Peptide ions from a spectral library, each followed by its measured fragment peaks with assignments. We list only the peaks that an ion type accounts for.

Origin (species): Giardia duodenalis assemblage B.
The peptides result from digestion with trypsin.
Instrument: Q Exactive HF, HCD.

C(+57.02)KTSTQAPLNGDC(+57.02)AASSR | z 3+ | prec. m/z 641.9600
mz 937.380 intensity 999 y9
mz 823.335 intensity 803 y8
mz 777.355 intensity 667 b7
mz 651.287 intensity 610 y6
mz 183.149 intensity 536 internal-PL-CO
mz 574.262 intensity 504 y11^2
mz 1147.509 intensity 474 y11
mz 420.220 intensity 329 y4
mz 491.260 intensity 269 y5
mz 565.750 intensity 265 y11-NH3^2
mz 211.144 intensity 264 internal-PL
mz 325.187 intensity 247 internal-PLN
mz 349.183 intensity 232 y3
mz 766.320 intensity 227 y7
mz 1050.453 intensity 220 y10
mz 706.316 intensity 201 b6
mz 920.353 intensity 199 y9-NH3
mz 759.352 intensity 184 b7-H2O
mz 1130.492 intensity 170 y11-NH3
mz 437.707 intensity 167 b8^2
mz 175.118 intensity 165 y1
mz 389.179 intensity 124 b7^2
mz 133.042 intensity 121 a1
mz 289.132 intensity 109 b2
mz 353.661 intensity 106 b6^2
mz 1033.425 intensity 100 y10-NH3
mz 380.175 intensity 99 b7-H2O^2
mz 344.655 intensity 86 b6-H2O^2
Match probability: 0.99

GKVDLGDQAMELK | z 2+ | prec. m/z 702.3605
mz 129.102 intensity 999 y1-H2O
mz 186.124 intensity 628 b2
mz 891.423 intensity 342 y8
mz 1119.535 intensity 332 y10
mz 147.113 intensity 259 y1
mz 285.193 intensity 233 b3
mz 267.182 intensity 198 b3-H2O
mz 1218.604 intensity 195 y11
mz 1004.504 intensity 191 y9
mz 260.197 intensity 182 y2
mz 400.218 intensity 136 b4
mz 685.351 intensity 134 b7
mz 101.071 intensity 116 immonium Q
mz 130.086 intensity 107 y1-NH3
mz 513.305 intensity 103 b5
mz 719.379 intensity 92 y6
mz 104.054 intensity 91 immonium M
Match probability: 0.99